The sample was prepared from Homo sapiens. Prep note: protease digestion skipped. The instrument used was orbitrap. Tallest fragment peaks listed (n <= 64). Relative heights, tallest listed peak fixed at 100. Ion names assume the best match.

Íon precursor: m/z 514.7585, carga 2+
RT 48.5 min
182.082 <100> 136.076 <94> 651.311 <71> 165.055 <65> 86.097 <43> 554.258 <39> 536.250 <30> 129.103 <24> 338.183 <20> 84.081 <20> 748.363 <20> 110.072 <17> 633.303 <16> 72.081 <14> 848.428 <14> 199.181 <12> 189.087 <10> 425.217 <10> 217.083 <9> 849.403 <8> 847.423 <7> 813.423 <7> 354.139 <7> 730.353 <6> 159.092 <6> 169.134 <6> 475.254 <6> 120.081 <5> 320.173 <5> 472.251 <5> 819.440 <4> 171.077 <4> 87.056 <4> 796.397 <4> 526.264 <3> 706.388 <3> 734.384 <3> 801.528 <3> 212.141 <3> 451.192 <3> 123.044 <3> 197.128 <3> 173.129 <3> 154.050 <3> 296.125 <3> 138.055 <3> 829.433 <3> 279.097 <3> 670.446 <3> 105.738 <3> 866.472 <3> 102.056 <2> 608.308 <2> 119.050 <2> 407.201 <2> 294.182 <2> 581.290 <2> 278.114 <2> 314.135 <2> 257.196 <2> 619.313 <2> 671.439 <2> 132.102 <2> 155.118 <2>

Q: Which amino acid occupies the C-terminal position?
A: Tyrosine [Y].

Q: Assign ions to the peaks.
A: [(182.082, "y1 +Y"), (475.254, "y4 +PPV"), (338.183, "b3 +SLH"), (425.217, "b4 +S"), (554.258, "b5 +E"), (651.311, "b6 +P"), (748.363, "b7 +P"), (320.173, "b3-H2O"), (407.201, "b4-H2O"), (536.250, "b5-H2O"), (633.303, "b6-H2O"), (730.353, "b7-H2O"), (173.129, "a2"), (526.264, "a5"), (169.134, "PV-CO internal"), (189.087, "SE-CO internal"), (197.128, "PV internal"), (217.083, "SE internal"), (294.182, "PPV internal"), (296.125, "SEP-H2O internal"), (314.135, "SEP internal"), (354.139, "HSE internal"), (451.192, "HSEP internal"), (72.081, "imm V"), (86.097, "imm L/I"), (102.056, "imm E"), (110.072, "imm H"), (136.076, "imm Y")]

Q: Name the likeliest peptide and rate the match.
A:
1) SLHSEPPVY - 99%

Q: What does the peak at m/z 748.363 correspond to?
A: The signal at m/z 748.363 corresponds to b7, namely the first 7 residues (SLHSEPP), charge 1+.